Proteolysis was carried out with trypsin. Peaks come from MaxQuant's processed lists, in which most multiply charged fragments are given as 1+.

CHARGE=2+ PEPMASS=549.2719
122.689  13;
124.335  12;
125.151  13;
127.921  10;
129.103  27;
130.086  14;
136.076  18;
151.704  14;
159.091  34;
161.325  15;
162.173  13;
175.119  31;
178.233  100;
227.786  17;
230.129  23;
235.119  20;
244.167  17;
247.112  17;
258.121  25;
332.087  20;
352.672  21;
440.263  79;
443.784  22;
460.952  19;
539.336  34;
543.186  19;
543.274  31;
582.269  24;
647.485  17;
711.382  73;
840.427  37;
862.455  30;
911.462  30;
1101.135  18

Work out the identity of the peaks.
175.119,y1 +R
440.263,y4 +PPA
539.336,y5 +V
711.382,y7 +GD
840.427,y8 +E
911.462,y9 +A
258.121,b2 +WA
230.129,a2
159.091,W immonium

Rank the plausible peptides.
WAEGDVPPAR, 99%

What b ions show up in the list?
b2.

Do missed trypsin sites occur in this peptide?
No.